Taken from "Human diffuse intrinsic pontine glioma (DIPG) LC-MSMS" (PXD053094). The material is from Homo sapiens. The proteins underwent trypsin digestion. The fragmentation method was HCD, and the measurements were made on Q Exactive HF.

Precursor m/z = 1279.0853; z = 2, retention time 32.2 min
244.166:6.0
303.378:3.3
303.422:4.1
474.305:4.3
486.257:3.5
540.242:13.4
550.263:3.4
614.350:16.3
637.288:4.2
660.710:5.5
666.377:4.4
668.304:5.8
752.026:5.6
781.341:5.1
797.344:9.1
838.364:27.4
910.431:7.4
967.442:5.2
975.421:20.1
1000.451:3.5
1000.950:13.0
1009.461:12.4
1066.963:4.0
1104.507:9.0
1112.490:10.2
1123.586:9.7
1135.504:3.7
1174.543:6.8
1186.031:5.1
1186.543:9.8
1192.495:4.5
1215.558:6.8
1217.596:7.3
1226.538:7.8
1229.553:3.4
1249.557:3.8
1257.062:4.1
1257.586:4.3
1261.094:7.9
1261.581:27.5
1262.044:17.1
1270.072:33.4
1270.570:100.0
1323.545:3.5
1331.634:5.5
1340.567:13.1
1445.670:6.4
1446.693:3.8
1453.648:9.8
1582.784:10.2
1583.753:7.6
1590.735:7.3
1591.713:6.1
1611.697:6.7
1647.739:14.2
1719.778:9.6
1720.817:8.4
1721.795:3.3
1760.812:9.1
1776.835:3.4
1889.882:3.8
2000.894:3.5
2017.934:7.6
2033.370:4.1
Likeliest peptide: VSTHDQELGHLNNHHGGSSSSGGSR
Match confidence: 99%
Competing matches: nothing close
Modified residues: none
Elemental formula: C101H157N39O40
Theoretical neutral mass: 2556.1450 Da
Precursor error: +4.3 ppm
Backbone bonds with an ion: 18 of 24
Species: Homo sapiens
Observed mass: 2556.156 Da
Stretches of unproven order: G17-S18, S20-R25
What each peak is:
| m/z | ion |
|---|---|
| 550.263 | y(6) |
| 637.288 | y(7) |
| 781.341 | y(9) |
| 838.364 | y(10) |
| 975.421 | y(11) |
| 1112.490 | y(12) |
| 1226.538 | y(13) |
| 1340.567 | y(14) |
| 1453.648 | y(15) |
| 1590.735 | y(16) |
| 1647.739 | y(17) |
| 1760.812 | y(18) |
| 1889.882 | y(19) |
| 2017.934 | y(20) |
| 1009.461 | y(20)(2+) |
| 1066.963 | y(21)(2+) |
| 1135.504 | y(22)(2+) |
| 1186.031 | y(23)(2+) |
| 1229.553 | y(24)(2+) |
| 540.242 | b(5) |
| 668.304 | b(6) |
| 797.344 | b(7) |
| 910.431 | b(8) |
| 967.442 | b(9) |
| 1104.507 | b(10) |
| 1217.596 | b(11) |
| 1331.634 | b(12) |
| 1445.670 | b(13) |
| 1719.778 | b(15) |
| 1776.835 | b(16) |
| 1323.545 | y(14)-NH3 |
| 2000.894 | y(20)-NH3 |
| 1000.451 | y(20)-H2O(2+) |
| 1000.950 | y(20)-NH3(2+) |
| 1270.072 | precursor-H2O(2+) |
| 1270.570 | precursor-NH3(2+) |